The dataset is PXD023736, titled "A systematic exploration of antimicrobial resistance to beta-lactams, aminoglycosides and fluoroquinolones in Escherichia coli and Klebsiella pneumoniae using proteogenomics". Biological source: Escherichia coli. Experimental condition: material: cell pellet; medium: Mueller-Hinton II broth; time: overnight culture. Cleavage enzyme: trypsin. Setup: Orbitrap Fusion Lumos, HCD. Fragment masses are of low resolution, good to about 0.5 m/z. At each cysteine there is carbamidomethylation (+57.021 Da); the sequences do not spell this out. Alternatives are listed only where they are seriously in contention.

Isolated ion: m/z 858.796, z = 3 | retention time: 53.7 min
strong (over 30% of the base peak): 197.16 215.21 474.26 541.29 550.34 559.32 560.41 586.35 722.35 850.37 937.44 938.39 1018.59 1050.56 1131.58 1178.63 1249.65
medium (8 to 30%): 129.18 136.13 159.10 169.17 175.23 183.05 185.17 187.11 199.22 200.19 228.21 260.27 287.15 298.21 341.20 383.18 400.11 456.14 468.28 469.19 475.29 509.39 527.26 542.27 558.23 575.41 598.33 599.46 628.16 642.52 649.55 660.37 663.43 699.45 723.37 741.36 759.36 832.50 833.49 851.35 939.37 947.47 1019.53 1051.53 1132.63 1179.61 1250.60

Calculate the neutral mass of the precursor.
The value is 2573.366 Da, the product of (m/z − 1.00728) and 3.

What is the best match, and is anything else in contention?
  VDLNRPM[Oxidation]KEILAQLSQYPVSTR, 0.99

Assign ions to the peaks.
136.13: immonium Y; 175.23: y1; 187.11: a2; 197.16: b2-H2O; 215.21: b2; 550.34: b9++; 559.32: y5; 560.41: y5 isotope; 598.33: b5; 663.43: b11++; 722.35: y6; 723.37: y6 isotope; 832.50: y7-H2O; 850.37: y7; 851.35: y7 isotope; 937.44: y8; 938.39: y8 isotope; 1050.56: y9; 1051.53: y9 isotope; 1178.63: y10; 1179.61: y10 isotope; 1249.65: y11; 1250.60: y11 isotope

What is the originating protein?
Fumarate hydratase class I, aerobic (fumA, Q8X4P8), residues 361 to 382; it is shared, with other genes numbering 2.